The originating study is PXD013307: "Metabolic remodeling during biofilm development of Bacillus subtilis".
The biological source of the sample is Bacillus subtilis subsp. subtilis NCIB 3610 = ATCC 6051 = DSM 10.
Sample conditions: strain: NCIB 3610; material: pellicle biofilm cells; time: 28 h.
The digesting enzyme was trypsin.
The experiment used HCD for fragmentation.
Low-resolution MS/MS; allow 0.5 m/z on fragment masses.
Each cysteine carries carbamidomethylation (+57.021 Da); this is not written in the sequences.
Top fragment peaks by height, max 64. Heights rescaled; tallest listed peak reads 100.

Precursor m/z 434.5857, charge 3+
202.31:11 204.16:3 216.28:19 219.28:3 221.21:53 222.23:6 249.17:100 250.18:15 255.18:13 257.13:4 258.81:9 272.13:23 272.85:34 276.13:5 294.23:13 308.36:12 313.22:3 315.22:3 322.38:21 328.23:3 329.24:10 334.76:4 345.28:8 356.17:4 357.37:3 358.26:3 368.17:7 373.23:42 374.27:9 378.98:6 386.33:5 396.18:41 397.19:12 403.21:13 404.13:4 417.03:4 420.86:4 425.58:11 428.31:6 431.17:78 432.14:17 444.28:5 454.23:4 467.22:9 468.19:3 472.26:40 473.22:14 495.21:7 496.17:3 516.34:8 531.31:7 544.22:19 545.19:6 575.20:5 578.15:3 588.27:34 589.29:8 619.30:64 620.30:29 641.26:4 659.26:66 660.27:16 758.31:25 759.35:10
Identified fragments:
y3+ 345.28
y4+ 444.28
y5+ 531.31
y6+ 588.27
y7+ 659.26
y8+ 758.31
b3+ 294.23
b4+ 431.17
b4++ 216.28
b5+ 544.22
b5++ 272.85
b6++ 322.38
b8++ 386.33
b4+ 13C 432.14
b5+ 13C 545.19
y6+ 13C 589.29
y7+ 13C 660.27
y8+ 13C 759.35
Best candidate: HGVHIVAGSVAVR
How sure: almost certain, 99%
Explained intensity: 38% | Cleavages seen: 8 of 12 | Protein match: 2-oxoglutaramate amidase (mtnU, O31664) | Observed mass: 1300.735 Da | Residues whose order the peaks leave open: H1-V3, A11-R13